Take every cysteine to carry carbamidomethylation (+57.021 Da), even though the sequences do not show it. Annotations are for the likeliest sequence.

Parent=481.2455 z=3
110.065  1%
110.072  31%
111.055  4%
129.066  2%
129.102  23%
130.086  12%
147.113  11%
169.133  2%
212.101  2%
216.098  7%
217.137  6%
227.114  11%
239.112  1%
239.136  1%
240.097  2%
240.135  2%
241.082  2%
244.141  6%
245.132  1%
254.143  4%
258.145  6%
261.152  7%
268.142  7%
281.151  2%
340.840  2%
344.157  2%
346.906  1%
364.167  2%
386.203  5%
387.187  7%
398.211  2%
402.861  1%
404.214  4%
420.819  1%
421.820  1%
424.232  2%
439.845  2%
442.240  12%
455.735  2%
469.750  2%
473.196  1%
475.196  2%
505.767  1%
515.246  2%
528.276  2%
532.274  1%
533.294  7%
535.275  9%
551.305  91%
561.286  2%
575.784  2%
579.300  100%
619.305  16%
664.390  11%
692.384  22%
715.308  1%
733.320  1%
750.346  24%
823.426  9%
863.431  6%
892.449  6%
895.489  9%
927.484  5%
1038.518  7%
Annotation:
y1	147.113
y3	404.214
y4	532.274
y5	619.305
y6	750.346
y7	863.431
b2	244.141
b4	442.240
b5	579.300
b6	692.384
b7	823.426
b8²⁺	455.735
b9	1038.518
y1-H2O	129.102
y1-NH3	130.086
y2-H2O	258.145
y3-H2O	386.203
y3-NH3	387.187
y4-NH3	515.246
y6-NH3	733.320
b2-NH3	227.114
b4-H2O	424.232
b5-H2O	561.286
b5-H2O²⁺	281.151
b8-H2O	892.449
a5	551.305
a6	664.390
int SQ	216.098
int IM-CO	217.137
int TH	239.112
int IM	245.132
int SQQ	344.157
int MSQQ	475.196
immonium H	110.072
Best match: SRPTHIMSQQEK - near certain
Formula: C59H100N20O20S; Monoisotopic mass: 1440.7143 Da; Share of listed intensity explained: 84%; Bonds covered: 8 of 11; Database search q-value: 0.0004; Residues the ladder does not order: S1-R2, P3-T4, Q10-E11

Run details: The study's record names Spodoptera frugiperda and Trichoplusia ni. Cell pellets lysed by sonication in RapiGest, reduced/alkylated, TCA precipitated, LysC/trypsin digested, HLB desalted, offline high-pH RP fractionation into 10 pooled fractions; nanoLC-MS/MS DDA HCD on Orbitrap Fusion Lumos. The sample: strain: Sf21; material: cells; extract: tryptic peptides, high pH reversed-phase prefractionated; method: MaxQuant Andromeda peak list, HCD FTMS. enzyme=trypsin. Fragment m/z values are singly charged equivalents where a charge could be assigned, and as recorded otherwise.